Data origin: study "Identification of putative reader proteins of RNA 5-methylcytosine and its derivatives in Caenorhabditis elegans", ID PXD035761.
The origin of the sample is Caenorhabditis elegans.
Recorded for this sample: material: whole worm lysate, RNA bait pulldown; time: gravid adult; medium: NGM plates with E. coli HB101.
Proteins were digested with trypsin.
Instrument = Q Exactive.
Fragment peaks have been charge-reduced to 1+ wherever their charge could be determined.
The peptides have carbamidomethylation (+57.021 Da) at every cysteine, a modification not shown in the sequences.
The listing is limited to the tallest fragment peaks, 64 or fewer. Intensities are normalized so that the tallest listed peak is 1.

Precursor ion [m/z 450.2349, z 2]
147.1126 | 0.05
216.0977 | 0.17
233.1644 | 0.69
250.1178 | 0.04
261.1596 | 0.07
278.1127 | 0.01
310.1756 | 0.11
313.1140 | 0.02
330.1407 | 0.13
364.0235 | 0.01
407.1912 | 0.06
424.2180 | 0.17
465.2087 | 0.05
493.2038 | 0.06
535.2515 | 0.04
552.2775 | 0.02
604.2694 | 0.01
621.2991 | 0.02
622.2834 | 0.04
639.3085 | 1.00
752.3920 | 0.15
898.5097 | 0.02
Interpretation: FISQNYK (prob. 99%)
Modifications: none; Chemical formula: C42H62N10O12; Mass error: +0.4 ppm; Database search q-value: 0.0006; From protein: Histone 24 (his-24, P10771); Protein positions: 66-72; Neutral mass: 898.455 Da
Assigned peaks:
- 147.1126: y1
- 310.1756: y2
- 424.2180: y3
- 552.2775: y4
- 639.3085: y5
- 752.3920: y6
- 261.1596: b2
- 407.1912: y3-17
- 535.2515: y4-17
- 621.2991: y5-18
- 622.2834: y5-17
- 233.1644: a2
- 216.0977: int SQ
- 250.1178: int NY-28
- 278.1127: int NY
- 330.1407: int SQN
- 493.2038: int SQNY